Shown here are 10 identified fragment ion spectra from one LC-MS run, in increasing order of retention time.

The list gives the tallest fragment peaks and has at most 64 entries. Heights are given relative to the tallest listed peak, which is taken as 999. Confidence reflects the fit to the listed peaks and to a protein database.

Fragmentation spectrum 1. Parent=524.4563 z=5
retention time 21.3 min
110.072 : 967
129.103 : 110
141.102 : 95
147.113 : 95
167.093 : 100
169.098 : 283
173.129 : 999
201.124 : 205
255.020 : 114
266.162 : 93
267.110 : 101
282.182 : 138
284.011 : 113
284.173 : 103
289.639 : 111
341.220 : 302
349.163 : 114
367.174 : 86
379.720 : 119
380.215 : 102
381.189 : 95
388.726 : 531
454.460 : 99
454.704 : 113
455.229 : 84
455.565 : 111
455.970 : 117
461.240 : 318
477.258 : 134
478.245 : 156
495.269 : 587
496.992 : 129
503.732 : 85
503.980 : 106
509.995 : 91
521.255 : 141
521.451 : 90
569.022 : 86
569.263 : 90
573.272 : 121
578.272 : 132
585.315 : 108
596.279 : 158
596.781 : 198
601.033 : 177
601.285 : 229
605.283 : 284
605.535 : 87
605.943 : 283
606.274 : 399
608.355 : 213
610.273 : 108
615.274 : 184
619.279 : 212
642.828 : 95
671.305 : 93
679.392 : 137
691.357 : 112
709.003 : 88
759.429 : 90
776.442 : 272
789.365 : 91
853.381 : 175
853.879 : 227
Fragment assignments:
147.113 y(1) +K
284.173 y(2) +H
495.269 y(4) +PN
608.355 y(5) +I
679.392 y(6) +A
776.442 y(7) +P
388.726 y(7)++
585.315 y(11)++
642.828 y(12)++ +D
691.357 y(13)++ +P
461.240 y(13)+++
201.124 b(2) +SL
789.365 b(7)
619.279 b(11)++
853.381 b(16)++
129.103 y(1)-H2O
266.162 y(2)-H2O
381.189 y(3)-NH3
478.245 y(4)-NH3
380.215 y(7)-NH3++
477.258 y(9)-NH3++
610.273 b(11)-H2O++
173.129 a(2)
141.102 int(PA-CO)
169.098 int(PA)
267.110 int(EH)
282.182 int(PAI)
349.163 int(PNH)
110.072 Imm-H
853.879 b(16)++ isotope
Match: SLEHQGHHSSHPDAQGHPAIPNHK
Assignment confidence: 0.99
Theoretical neutral mass: 2617.2283 Da; Mass error: +6.4 ppm; Explained intensity: 59%; Taxon: Homo sapiens

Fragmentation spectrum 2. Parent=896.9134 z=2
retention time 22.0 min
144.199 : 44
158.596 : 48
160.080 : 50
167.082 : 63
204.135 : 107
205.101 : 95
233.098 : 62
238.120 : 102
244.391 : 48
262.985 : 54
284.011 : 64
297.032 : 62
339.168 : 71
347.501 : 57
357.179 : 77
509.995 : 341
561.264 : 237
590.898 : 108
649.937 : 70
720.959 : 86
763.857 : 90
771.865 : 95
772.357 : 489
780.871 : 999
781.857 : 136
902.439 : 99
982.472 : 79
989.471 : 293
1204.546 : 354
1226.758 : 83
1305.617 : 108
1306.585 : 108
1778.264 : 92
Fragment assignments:
204.135 y(2) +GK
561.264 y(5) +NEN
902.439 y(8) +NQV
989.471 y(9) +S
1204.546 y(11) +SQ
1305.617 y(12) +T
780.871 y(15)++ +PSA
233.098 b(2) +MT
771.865 y(15)-H2O++
772.357 y(15)-NH3++
205.101 a(2)
357.179 int(TPSA)
Match: MTPSATSQSNQVNENGK
Assignment confidence: 0.90
Theoretical neutral mass: 1791.8057 Da; Mass error: +3.6 ppm; Explained intensity: 62%; Taxon: Homo sapiens

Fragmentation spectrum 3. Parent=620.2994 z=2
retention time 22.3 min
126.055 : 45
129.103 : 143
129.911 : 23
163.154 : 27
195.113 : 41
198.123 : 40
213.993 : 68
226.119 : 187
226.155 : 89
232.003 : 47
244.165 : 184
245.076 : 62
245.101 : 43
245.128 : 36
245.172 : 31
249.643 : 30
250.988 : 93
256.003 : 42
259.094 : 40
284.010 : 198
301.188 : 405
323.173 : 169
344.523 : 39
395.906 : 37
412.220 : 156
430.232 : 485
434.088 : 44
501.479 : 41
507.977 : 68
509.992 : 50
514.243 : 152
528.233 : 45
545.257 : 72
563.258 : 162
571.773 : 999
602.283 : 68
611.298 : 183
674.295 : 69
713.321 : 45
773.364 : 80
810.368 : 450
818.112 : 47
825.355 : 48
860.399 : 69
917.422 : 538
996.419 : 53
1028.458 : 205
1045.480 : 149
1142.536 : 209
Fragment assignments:
244.165 y(2) +PK
301.188 y(3) +G
430.232 y(4) +E
545.257 y(5) +D
674.295 y(6) +E
773.364 y(7) +V
860.399 y(8) +S
917.422 y(9) +G
1045.480 y(10) +Q
1142.536 y(11) +P
571.773 y(11)++
195.113 b(2) +PP
323.173 b(3) +Q
810.368 b(8)
996.419 b(10) +EG
129.103 y(1)-H2O
226.155 y(2)-H2O
412.220 y(4)-H2O
528.233 y(5)-NH3
1028.458 y(10)-NH3
514.243 y(10)-H2O++
563.258 y(11)-NH3++
611.298 precursor-H2O++
198.123 int(PQ-CO)
226.119 int(PQ)
245.076 int(ED)
Match: PPQGSVEDEGPK
Assignment confidence: 0.99
Theoretical neutral mass: 1238.5779 Da; Mass error: +5.1 ppm; Explained intensity: 82%; Taxon: Homo sapiens

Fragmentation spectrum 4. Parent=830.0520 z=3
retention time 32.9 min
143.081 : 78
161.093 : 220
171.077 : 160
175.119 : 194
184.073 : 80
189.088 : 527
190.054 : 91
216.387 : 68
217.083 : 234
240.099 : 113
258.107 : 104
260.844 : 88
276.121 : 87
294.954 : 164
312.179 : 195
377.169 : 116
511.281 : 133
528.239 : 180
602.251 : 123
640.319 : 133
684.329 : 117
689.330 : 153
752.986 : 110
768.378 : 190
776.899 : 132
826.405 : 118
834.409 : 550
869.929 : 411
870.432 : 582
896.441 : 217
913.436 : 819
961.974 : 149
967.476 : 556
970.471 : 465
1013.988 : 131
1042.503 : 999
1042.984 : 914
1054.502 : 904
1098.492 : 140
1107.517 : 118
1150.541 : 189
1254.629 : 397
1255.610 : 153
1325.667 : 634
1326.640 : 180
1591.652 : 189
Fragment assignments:
175.119 y(1) +R
312.179 y(2) +H
511.281 y(4) +AQ
640.319 y(5) +E
768.378 y(6) +Q
896.441 y(7) +Q
967.476 y(8) +A
1054.502 y(9) +S
1254.629 y(11) +SL
1325.667 y(12) +A
776.899 y(14)++ +NI
834.409 y(15)++ +D
869.929 y(16)++ +A
913.436 y(17)++ +S
970.471 y(18)++ +N
1013.988 y(19)++ +S
1042.503 y(20)++ +G
1150.541 y(22)++ +SE
189.088 b(2) +TS
276.121 b(3) +S
961.974 y(18)-NH3++
1098.492 y(21)-NH3++
171.077 b(2)-H2O
258.107 b(3)-H2O
161.093 a(2)
217.083 int(SE)
870.432 y(16)++ isotope
Match: TSSEGSNSADNIASLSAQQEAQHR
Assignment confidence: 0.99
Theoretical neutral mass: 2487.1222 Da; Mass error: +4.8 ppm; Explained intensity: 75%; Taxon: Homo sapiens

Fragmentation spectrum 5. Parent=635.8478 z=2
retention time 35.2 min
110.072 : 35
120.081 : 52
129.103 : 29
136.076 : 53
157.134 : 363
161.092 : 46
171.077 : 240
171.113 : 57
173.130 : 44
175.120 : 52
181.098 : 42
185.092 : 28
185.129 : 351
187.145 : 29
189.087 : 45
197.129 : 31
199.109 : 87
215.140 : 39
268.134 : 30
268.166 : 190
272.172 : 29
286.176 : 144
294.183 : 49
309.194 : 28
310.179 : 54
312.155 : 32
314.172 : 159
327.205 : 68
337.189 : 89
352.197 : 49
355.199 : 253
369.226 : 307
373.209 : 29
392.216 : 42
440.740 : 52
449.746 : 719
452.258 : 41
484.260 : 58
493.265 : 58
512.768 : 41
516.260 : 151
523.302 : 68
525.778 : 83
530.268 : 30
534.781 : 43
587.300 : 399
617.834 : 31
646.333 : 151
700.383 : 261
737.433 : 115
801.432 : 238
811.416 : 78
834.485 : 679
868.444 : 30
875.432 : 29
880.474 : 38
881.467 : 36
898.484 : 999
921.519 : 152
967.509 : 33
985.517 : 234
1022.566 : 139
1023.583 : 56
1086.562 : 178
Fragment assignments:
175.120 y(1) +R
272.172 y(2) +P
369.226 y(3) +P
516.260 y(4) +M(+15.99)
587.300 y(5) +A
700.383 y(6) +L
801.432 y(7) +T
898.484 y(8) +P
449.746 y(8)++
985.517 y(9) +S
493.265 y(9)++
1086.562 y(10) +T
185.129 b(2) +AL
286.176 b(3) +T
373.209 b(4) +S
352.197 y(3)-NH3
523.302 y(5)-CH4SO
737.433 y(7)-CH4SO
392.216 y(7)-H2O++
834.485 y(8)-CH4SO
880.474 y(8)-H2O
440.740 y(8)-H2O++
921.519 y(9)-CH4SO
967.509 y(9)-H2O
484.260 y(9)-H2O++
1022.566 y(10)-CH4SO
534.781 y(10)-H2O++
268.166 b(3)-H2O
355.199 b(4)-H2O
157.134 a(2)
161.092 int(TS-CO)
171.077 int(TS-H2O)
171.113 int(PT-CO)
181.098 int(PT-H2O)
185.092 int(SP)
187.145 int(LT-CO)
189.087 int(TS)
197.129 int(LT-H2O)
199.109 int(PT)
215.140 int(LT)
530.268 int(PTLAM(+15.99))
Match: ALTSPTLAM(+15.99)PPR
Assignment confidence: 0.99
Theoretical neutral mass: 1269.6751 Da; Mass error: +4.7 ppm; Explained intensity: 85%; Taxon: Homo sapiens

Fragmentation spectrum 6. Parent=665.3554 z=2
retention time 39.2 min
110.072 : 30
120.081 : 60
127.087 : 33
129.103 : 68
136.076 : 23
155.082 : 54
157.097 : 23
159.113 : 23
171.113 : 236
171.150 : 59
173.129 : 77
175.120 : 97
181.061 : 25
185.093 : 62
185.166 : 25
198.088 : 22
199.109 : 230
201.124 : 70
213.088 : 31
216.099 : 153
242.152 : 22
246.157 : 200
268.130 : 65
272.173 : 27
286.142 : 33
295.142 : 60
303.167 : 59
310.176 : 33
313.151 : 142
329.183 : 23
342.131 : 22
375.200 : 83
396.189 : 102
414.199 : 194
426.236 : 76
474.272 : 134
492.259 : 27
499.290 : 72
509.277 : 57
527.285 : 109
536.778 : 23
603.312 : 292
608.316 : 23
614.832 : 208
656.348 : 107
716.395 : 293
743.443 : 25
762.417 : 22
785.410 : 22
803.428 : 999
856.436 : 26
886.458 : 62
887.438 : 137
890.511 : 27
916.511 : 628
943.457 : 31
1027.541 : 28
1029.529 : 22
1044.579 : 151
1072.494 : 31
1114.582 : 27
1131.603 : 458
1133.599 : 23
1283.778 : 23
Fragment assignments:
175.120 y(1) +R
246.157 y(2) +A
375.200 y(3) +E
474.272 y(4) +V
603.312 y(5) +E
716.395 y(6) +I
803.428 y(7) +S
916.511 y(8) +L
1044.579 y(9) +Q
1131.603 y(10) +S
614.832 y(11)++ +P
199.109 b(2) +TP
286.142 b(3) +S
414.199 b(4) +Q
527.285 b(5) +L
856.436 b(8) +SIE
785.410 y(7)-H2O
1027.541 y(9)-NH3
1114.582 y(10)-NH3
268.130 b(3)-H2O
396.189 b(4)-H2O
509.277 b(5)-H2O
171.113 a(2)
499.290 a(5)
656.348 precursor-H2O++
157.097 int(PS-CO)
173.129 int(LS-CO)
185.093 int(PS)
198.088 int(SQ-H2O)
201.124 int(LS)
216.099 int(SQ)
242.152 int(QL)
295.142 int(PSQ-H2O)
313.151 int(PSQ)
329.183 int(SQL)
426.236 int(PSQL)
Match: TPSQLSIEVEAR
Assignment confidence: 0.99
Theoretical neutral mass: 1328.6936 Da; Mass error: +2.0 ppm; Explained intensity: 84%; Taxon: Homo sapiens

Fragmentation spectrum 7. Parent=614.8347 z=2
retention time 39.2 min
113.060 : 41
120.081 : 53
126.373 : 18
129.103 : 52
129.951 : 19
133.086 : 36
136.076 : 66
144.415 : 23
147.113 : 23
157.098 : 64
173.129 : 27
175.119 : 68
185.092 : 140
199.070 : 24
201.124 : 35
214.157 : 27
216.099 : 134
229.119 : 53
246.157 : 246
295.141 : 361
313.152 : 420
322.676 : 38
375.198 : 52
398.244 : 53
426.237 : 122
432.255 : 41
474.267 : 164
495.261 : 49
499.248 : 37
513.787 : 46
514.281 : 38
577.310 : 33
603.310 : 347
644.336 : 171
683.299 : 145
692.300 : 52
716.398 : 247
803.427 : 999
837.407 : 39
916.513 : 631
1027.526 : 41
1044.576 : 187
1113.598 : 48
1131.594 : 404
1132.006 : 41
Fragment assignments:
175.119 y(1) +R
246.157 y(2) +A
375.198 y(3) +E
474.267 y(4) +V
603.310 y(5) +E
716.398 y(6) +I
803.427 y(7) +S
916.513 y(8) +L
1044.576 y(9) +Q
1131.594 y(10) +S
185.092 b(2) +PS
313.152 b(3) +Q
426.237 b(4) +L
1027.526 y(9)-NH3
513.787 y(9)-H2O++
514.281 y(9)-NH3++
1113.598 y(10)-H2O
295.141 b(3)-H2O
495.261 b(5)-H2O
157.098 a(2)
398.244 a(4)
173.129 int(LS-CO)
201.124 int(LS)
216.099 int(SQ)
229.119 int(EV)
Match: PSQLSIEVEAR
Assignment confidence: 0.99
Theoretical neutral mass: 1227.6459 Da; Mass error: +7.3 ppm; Explained intensity: 84%; Taxon: Homo sapiens

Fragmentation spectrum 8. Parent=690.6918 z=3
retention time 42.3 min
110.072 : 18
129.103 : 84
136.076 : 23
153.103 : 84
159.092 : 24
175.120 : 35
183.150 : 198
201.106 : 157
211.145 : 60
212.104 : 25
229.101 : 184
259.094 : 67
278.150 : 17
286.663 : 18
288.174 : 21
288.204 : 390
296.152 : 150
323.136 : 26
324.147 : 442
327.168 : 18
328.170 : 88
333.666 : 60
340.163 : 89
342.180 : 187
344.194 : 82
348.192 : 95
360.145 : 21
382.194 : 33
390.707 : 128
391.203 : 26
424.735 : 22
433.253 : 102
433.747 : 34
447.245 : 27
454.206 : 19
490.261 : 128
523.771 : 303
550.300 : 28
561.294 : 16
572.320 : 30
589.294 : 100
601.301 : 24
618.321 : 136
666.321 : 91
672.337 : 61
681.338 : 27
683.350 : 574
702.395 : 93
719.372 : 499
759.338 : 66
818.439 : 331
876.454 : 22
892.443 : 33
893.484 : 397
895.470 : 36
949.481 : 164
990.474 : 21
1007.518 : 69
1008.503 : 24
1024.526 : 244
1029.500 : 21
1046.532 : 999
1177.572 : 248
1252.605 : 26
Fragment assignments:
175.120 y(1) +R
288.204 y(2) +L
490.261 y(4) +SD
618.321 y(5) +Q
719.372 y(6) +T
818.439 y(7) +V
949.481 y(8) +M
1046.532 y(9) +P
523.771 y(9)++
1177.572 y(10) +M
589.294 y(10)++
344.194 b(3) +KTN
278.150 b(5)++ +PN
683.350 b(6) +Q
342.180 b(6)++
390.707 b(7)++ +P
893.484 b(8) +I
447.245 b(8)++
1024.526 b(9) +M
561.294 b(10)++ +P
601.301 y(5)-NH3
1029.500 y(9)-NH3
327.168 b(3)-NH3
666.321 b(6)-NH3
333.666 b(6)-NH3++
382.194 b(7)-NH3++
876.454 b(8)-NH3
183.150 int(PI-CO)
201.106 int(MP-CO)
211.145 int(PI)
212.104 int(NP)
229.101 int(MP)
328.170 int(PMV)
340.163 int(PNQ)
360.145 int(MPM)
454.206 int(NPNQ)
550.300 int(PNQPI)
681.338 int(PNQPIM)
Match: KTNPNQPIMPMVTQSDLR
Assignment confidence: 0.99
Theoretical neutral mass: 2069.0398 Da; Mass error: +6.7 ppm; Explained intensity: 78%; Taxon: Homo sapiens

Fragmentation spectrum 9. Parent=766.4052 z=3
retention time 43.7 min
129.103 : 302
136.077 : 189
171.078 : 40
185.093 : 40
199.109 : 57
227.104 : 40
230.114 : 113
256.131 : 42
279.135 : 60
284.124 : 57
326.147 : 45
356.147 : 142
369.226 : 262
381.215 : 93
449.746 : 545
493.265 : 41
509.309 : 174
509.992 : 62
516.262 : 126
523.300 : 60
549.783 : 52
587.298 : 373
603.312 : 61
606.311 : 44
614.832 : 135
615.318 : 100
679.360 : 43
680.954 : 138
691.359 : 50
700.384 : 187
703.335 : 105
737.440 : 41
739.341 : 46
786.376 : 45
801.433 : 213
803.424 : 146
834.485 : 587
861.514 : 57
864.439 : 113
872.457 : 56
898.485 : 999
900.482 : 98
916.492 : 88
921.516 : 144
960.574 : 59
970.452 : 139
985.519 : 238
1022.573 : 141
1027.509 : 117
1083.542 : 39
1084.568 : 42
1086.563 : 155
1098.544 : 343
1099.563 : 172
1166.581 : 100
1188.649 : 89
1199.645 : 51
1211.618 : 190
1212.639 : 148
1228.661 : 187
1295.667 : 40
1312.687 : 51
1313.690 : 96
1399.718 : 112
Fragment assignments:
369.226 y(3) +PPR
516.262 y(4) +M(+15.99)
587.298 y(5) +A
700.384 y(6) +L
801.433 y(7) +T
898.485 y(8) +P
449.746 y(8)++
985.519 y(9) +S
493.265 y(9)++
1086.563 y(10) +T
1199.645 y(11) +L
509.309 b(5)
864.439 b(8) +PEE
1027.509 b(9) +Y
1098.544 b(10) +A
549.783 b(10)++
1211.618 b(11) +L
606.311 b(11)++
1312.687 b(12) +T
1399.718 b(13) +S
523.300 y(5)-CH4SO
834.485 y(8)-CH4SO
921.516 y(9)-CH4SO
1022.573 y(10)-CH4SO
1295.667 b(12)-NH3
691.359 b(13)-H2O++
185.093 int(PS)
199.109 int(PT)
227.104 int(PE)
356.147 int(PEE)
381.215 int(PPSV)
703.335 int(PEEYAL)
136.077 Imm-Y
Match: KPPSVPEEYALTSPTLAM(+15.99)PPR
Assignment confidence: 0.99
Theoretical neutral mass: 2296.1773 Da; Mass error: +7.2 ppm; Explained intensity: 68%; Taxon: Homo sapiens

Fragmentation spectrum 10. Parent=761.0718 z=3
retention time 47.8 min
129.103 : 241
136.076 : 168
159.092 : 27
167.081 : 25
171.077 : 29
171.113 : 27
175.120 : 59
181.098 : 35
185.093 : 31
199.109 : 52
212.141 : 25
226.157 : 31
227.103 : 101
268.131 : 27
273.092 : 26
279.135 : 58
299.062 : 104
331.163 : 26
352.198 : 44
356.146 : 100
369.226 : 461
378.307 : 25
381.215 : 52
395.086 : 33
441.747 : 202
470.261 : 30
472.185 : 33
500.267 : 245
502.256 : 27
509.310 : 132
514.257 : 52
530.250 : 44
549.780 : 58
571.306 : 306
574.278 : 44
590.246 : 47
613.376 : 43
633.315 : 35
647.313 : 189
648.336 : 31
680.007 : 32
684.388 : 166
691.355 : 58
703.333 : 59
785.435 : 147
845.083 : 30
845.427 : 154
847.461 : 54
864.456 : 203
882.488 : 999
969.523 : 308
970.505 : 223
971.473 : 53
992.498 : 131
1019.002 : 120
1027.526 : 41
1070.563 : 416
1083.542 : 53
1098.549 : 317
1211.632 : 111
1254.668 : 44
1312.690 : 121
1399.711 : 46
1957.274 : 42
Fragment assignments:
175.120 y(1) +R
369.226 y(3) +PP
500.267 y(4) +M
571.306 y(5) +A
684.388 y(6) +L
785.435 y(7) +T
882.488 y(8) +P
441.747 y(8)++
969.523 y(9) +S
1070.563 y(10) +T
226.157 b(2) +KP
509.310 b(5) +PSV
864.456 b(8) +PEE
1027.526 b(9) +Y
514.257 b(9)++
1098.549 b(10) +A
549.780 b(10)++
1211.632 b(11) +L
1312.690 b(12) +T
1399.711 b(13) +S
352.198 y(3)-NH3
971.473 y(18)-NH3++
648.336 b(12)-NH3++
691.355 b(13)-H2O++
167.081 int(PS-H2O)
171.113 int(PT-CO)
181.098 int(PT-H2O)
185.093 int(PS)
199.109 int(PT)
227.103 int(PE)
356.146 int(PEE)
381.215 int(PPSV)
590.246 int(PEEYA)
703.333 int(PEEYAL)
136.076 Imm-Y
Match: KPPSVPEEYALTSPTLAMPPR
Assignment confidence: 0.99
Theoretical neutral mass: 2280.1824 Da; Mass error: +4.9 ppm; Explained intensity: 73%; Taxon: Homo sapiens

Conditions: Sampled organism(s): Homo sapiens. Tandem mass spectra were obtained by HCD.